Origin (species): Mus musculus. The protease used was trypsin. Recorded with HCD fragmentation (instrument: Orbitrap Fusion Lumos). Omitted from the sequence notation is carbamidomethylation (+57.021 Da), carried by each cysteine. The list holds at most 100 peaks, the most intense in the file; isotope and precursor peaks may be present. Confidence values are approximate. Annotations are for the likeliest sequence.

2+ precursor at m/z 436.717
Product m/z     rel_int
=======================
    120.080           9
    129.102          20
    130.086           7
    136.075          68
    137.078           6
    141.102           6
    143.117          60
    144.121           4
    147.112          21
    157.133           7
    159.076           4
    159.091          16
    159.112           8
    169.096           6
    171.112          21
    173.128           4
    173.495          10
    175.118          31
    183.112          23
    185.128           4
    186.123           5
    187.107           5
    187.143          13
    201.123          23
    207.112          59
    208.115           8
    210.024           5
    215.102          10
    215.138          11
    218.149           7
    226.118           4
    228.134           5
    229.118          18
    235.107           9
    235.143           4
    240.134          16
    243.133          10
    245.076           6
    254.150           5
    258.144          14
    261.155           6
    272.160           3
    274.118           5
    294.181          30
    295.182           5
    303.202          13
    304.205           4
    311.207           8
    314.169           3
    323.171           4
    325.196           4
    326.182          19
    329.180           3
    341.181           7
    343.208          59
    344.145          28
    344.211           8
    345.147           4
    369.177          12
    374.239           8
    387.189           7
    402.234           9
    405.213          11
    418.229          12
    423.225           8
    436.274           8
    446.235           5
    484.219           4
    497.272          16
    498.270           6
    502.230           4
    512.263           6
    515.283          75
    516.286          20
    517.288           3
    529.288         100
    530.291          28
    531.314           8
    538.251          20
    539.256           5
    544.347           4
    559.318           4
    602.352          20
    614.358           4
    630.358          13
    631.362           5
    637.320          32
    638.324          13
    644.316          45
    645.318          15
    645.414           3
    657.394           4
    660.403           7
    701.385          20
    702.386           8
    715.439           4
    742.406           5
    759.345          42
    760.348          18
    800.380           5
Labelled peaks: y1 = 175.118 | y3 = 343.208 | y4 = 529.288 | y5 = 644.316 | y6 = 759.345 | b2 = 229.118 | b3 = 344.145 | y3-H2O = 325.196 | y3-NH3 = 326.182 | y4-NH3 = 512.263 | a2 = 201.123 | immonium W = 159.091 | y3 isotope = 344.211 | b3 isotope = 345.147 | y4 isotope = 530.291 | y5 isotope = 645.318 | y6 isotope = 760.348
Interpretation: LDDWPAR, 0.99
Molecular formula: C39H57N11O12; Bonds covered: 5 of 6; From protein: Interferon-induced protein with tetratricopeptide repeats 2 (Ifit2, Q64112); Organism: Mus musculus; Neutral mass: 871.419 Da; Residues whose order the peaks leave open: P5-A6
Likely also present: AYVDEFK (2+, m/z 436.21): y1 = 147.112 | b2 = 235.107 | y2 = 294.181 | y3 = 423.225 | y4 = 538.251 | y5 = 637.320 | y6 = 800.380